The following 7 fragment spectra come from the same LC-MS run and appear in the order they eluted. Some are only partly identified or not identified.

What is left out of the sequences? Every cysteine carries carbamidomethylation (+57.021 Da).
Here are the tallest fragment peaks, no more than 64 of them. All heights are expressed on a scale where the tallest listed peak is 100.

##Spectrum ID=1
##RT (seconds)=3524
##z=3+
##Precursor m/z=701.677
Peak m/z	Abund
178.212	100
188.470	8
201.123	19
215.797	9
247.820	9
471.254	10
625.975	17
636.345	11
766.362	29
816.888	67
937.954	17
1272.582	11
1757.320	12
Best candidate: DLK(gg)TMTDVVGNPEEERR
Est. probability: 0.60
Other contenders: none found
Labelled peaks:
201.123  a2
471.254  b3
766.362  y13^2
816.888  y14^2
937.954  y15^2

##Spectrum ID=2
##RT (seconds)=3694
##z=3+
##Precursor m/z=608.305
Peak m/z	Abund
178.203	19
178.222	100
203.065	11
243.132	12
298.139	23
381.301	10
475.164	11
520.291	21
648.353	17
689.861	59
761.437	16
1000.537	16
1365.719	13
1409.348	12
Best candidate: DSLEPTYQQLQK(gg)MK
Est. probability: 0.90
Other contenders: none found
PTMs: a diglycine remnant of ubiquitin on K12
Cleavages seen: 5 of 13
Labelled peaks:
203.065  b2
243.132  int. LE
298.139  b3-H2O
520.291  y3
648.353  y4
689.861  y10^2
761.437  y5
1000.537  y7-NH3

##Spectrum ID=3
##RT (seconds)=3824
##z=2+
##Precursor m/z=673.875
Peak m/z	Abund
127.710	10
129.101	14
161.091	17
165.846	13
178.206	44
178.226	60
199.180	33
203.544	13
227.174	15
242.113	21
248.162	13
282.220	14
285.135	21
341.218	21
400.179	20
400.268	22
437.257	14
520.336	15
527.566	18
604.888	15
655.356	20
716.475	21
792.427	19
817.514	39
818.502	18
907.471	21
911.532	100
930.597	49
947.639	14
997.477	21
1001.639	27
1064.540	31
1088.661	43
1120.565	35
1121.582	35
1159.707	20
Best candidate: ILNVDEFVK(gg)R
Est. probability: 0.90
Other contenders: none found
PTMs: a diglycine remnant of ubiquitin on K9
Cleavages seen: 4 of 9
Labelled peaks:
199.180  a2
227.174  b2
341.218  b3
792.427  y5
907.471  y6
1120.565  y8

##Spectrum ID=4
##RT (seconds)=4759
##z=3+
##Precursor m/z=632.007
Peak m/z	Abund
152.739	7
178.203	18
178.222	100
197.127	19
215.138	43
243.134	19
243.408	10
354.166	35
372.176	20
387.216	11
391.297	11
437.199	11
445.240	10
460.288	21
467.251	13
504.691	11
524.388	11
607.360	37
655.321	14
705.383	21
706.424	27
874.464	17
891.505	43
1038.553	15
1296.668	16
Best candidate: EIELIGSGGFGQVFK(gg)AK
Est. probability: 0.95
Other contenders: none found
PTMs: a diglycine remnant of ubiquitin on K15
Cleavages seen: 8 of 16
Labelled peaks:
215.138  a2
243.134  b2
354.166  b3-H2O
372.176  b3
460.288  y3
467.251  b4-H2O
607.360  y4
705.383  y13^2
706.424  y5
891.505  y7
1296.668  y12

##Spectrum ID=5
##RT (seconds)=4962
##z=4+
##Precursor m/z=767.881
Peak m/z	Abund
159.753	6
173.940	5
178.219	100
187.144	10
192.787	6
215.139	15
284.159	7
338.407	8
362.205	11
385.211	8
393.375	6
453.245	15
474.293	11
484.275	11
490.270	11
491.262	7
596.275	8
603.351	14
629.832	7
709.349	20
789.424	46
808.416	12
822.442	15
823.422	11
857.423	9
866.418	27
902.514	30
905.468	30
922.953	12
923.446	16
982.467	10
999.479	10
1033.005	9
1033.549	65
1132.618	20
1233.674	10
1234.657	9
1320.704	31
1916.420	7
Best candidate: (ac)-STVHEILCK(gg)LSLEGDHSTPPSAYGSVK
Est. probability: 0.90
Other contenders: none found
PTMs: acetylation on the N-terminus and a diglycine remnant of ubiquitin on K9
Cleavages seen: 8 of 26
Labelled peaks:
453.245  y9^2
596.275  b5
709.349  b6
808.416  y8
822.442  b7
857.423  y17-H2O^2
866.418  y17^2
905.468  y9
922.953  y18^2
982.467  b8

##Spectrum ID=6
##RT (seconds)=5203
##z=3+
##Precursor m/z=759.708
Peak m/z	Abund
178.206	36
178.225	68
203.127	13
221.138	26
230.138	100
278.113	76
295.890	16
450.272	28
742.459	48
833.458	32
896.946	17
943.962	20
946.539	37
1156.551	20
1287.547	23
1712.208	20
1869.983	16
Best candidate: YNILGTNTIMDKM(ox)MVAGFK(gg)
Est. probability: 0.35
Other contenders: YNILGTNTIMDK(gg)MM(ox)VAGFK 0.15; YNILGTNTIMDK(gg)M(ox)MVAGFK 0.10
Same sequence; the site is what is uncertain.
Labelled peaks (first sequence):
278.113  b2
943.962  y16^2
1156.551  y9

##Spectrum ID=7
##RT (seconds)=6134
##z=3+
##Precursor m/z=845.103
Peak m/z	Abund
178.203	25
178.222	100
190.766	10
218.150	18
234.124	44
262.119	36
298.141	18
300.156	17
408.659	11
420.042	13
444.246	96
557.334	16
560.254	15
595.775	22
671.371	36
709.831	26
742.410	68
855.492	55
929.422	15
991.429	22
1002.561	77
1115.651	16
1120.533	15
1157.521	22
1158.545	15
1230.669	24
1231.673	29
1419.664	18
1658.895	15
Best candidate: NFSGK(gg)DDIQALDIFLANLPEAK
Est. probability: 0.99
Other contenders: none found
PTMs: a diglycine remnant of ubiquitin on K5
Cleavages seen: 12 of 21
Labelled peaks:
218.150  y2
234.124  a2
262.119  b2
298.141  int. PEA
300.156  int. ALD
444.246  y4
557.334  y5
560.254  b9^2
595.775  b10^2
671.371  y6
709.831  b12^2
742.410  y7
855.492  y8
1002.561  y9
1115.651  y10
1230.669  y11
1231.673  y11 M+1

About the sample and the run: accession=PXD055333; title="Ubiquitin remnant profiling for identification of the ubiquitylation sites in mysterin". The sample was sourced from Homo sapiens. Sample conditions: strain: HEK293T; material: cells; genotype: mysterin RING finger and RZ finger mutant (H4014N/H4509A) overexpression; extract: K-ε-GG ubiquitin remnant peptide enrichment. Proteolysis was carried out with trypsin. Fragment spectra were generated by HCD and measured on Orbitrap Fusion Lumos.